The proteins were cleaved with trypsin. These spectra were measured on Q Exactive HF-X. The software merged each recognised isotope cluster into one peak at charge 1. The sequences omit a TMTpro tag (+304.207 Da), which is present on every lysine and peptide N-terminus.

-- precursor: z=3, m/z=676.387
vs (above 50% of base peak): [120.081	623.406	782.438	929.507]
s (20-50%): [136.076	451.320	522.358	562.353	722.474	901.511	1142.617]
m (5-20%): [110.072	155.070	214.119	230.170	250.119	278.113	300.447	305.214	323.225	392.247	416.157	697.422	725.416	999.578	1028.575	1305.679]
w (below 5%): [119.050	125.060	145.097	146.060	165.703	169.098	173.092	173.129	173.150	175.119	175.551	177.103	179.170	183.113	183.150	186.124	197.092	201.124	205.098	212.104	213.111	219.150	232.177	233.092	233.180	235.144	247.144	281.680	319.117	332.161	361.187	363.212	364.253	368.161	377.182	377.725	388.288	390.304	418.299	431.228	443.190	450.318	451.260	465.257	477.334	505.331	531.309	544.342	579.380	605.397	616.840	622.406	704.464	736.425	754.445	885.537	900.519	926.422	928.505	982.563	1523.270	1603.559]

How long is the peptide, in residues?
13 amino acid residues.

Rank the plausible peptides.
SLGYGFVNYVTAK [99%]

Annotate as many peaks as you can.
120.081: imm(F)
136.076: imm(Y)
145.097: internal TA-CO
173.092: internal TA
173.129: internal VT-CO
177.103: internal GF-CO
183.113: internal VT-H2O
186.124: internal VN-CO
201.124: internal VT
205.098: internal GF
214.119: internal VN
219.150: internal FV-CO
247.144: internal FV
250.119: internal NY-CO
278.113: internal NY
305.214: tag ion
361.187: internal FVN
364.253: a1
368.161: internal YGF
377.182: internal VNY
392.247: b1
451.320: y1
477.334: a2
505.331: b2
522.358: y2
544.342: b3-H2O
562.353: b3
605.397: y3-H2O
623.406: y3
697.422: a4
704.464: y4-H2O
722.474: y4
725.416: b4
754.445: a5
782.438: b5
885.537: y5
901.511: a6
929.507: b6
982.563: y6-NH3
999.578: y6
1028.575: b7
1142.617: b8
1305.679: b9

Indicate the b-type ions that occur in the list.
b1, b2, b3, b4, b5, b6, b7, b8 and b9.

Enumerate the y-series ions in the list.
y1, y2, y3, y4, y5 and y6.

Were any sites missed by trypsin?
Missed cleavages: none.